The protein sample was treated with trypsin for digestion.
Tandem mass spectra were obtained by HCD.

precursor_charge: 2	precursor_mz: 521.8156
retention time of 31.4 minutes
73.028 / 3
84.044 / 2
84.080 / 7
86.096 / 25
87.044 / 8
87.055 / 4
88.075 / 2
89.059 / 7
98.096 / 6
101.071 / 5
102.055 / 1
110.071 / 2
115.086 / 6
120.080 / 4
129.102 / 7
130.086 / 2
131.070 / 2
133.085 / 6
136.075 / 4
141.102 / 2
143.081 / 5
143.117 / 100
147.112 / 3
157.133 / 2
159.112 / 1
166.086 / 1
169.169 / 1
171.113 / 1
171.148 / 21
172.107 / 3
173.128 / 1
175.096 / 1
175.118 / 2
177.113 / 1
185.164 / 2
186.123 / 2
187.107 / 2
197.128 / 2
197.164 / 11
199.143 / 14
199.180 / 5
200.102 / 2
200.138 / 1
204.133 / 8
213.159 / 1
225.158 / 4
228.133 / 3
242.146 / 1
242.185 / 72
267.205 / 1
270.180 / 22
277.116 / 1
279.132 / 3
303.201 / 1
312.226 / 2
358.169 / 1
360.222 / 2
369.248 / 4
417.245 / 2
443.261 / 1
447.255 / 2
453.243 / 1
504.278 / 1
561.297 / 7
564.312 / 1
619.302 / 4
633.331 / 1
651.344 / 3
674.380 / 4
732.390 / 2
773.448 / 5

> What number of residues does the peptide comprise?
The peptide is 11 residues long.

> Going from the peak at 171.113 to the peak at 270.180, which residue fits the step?
For a gap of 99.067, the match is valine (V), with residue mass 99.068.

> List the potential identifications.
{"(cam)-LVVLGSGGVGK": "fairly confident"}

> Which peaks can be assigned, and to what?
84.080 -> immonium K-17 | 86.096 -> immonium L/I | 129.102 -> y1-18 | 130.086 -> y1-17 | 143.117 -> a1 | 147.112 -> y1 | 171.113 -> b1 | 171.148 -> internal VV-28 | 185.164 -> internal VL-28 | 186.123 -> y2-18 | 187.107 -> y2-17 | 199.143 -> internal VV | 204.133 -> y2 | 213.159 -> internal VL | 242.185 -> a2 | 270.180 -> b2 | 303.201 -> y3 | 312.226 -> internal VVL | 360.222 -> y4 | 369.248 -> b3 | 417.245 -> y5 | 504.278 -> y6 | 561.297 -> y7 | 674.380 -> y8 | 773.448 -> y9

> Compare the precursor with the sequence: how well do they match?
The theoretical m/z is 521.8164, which gives an error of -1.5 ppm.

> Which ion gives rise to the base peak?
What appears at m/z 143.117 is a1, namely the first residue (L), charge 1+, minus CO.